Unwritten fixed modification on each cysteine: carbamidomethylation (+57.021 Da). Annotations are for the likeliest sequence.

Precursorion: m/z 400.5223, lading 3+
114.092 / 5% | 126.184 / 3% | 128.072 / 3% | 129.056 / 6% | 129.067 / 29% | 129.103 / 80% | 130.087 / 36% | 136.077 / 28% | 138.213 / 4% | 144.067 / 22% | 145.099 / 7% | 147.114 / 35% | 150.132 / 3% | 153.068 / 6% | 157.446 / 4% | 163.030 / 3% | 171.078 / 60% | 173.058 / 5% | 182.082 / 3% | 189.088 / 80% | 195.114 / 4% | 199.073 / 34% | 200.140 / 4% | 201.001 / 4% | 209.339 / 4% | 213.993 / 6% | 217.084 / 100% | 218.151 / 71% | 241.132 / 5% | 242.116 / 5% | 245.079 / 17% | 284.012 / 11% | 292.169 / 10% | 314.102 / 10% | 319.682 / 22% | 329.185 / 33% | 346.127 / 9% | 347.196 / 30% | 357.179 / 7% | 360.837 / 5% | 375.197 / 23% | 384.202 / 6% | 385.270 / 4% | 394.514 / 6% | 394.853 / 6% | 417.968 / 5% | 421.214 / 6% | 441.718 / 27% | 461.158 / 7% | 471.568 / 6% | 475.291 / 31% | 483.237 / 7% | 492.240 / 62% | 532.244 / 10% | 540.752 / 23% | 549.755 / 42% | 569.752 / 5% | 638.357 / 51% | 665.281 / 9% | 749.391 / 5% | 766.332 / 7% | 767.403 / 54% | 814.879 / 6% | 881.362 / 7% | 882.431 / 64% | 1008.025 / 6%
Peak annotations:
- 129.103: y1-18
- 130.087: y1-17
- 136.077: imm(Y)
- 147.114: y1
- 189.088: a2
- 199.073: b2-18
- 200.140: y2-18
- 217.084: b2
- 218.151: y2
- 245.079: int. DE
- 292.169: int. YK
- 319.682: y5(2+)
- 329.185: y3-18
- 346.127: int. TDE
- 347.196: y3
- 375.197: y6-18(2+)
- 384.202: y6(2+)
- 394.514: p-18(3+)
- 394.853: p-17(3+)
- 421.214: int. EYK
- 441.718: y7(2+)
- 461.158: int. DTDE
- 475.291: y4
- 483.237: y8-18(2+)
- 492.240: y8(2+)
- 540.752: y9-18(2+)
- 549.755: y9(2+)
- 638.357: y5
- 749.391: y6-18
- 767.403: y6
- 882.431: y7
Sequence: TDTDEYKEAK (confident)
Theoretical neutral mass: 1198.5354 Da; Mass error: +8.1 ppm; Matched intensity: 78%; Order not fixed by the main ion series: none

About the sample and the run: The sample material stems from Homo sapiens. Peptides were fragmented with HCD.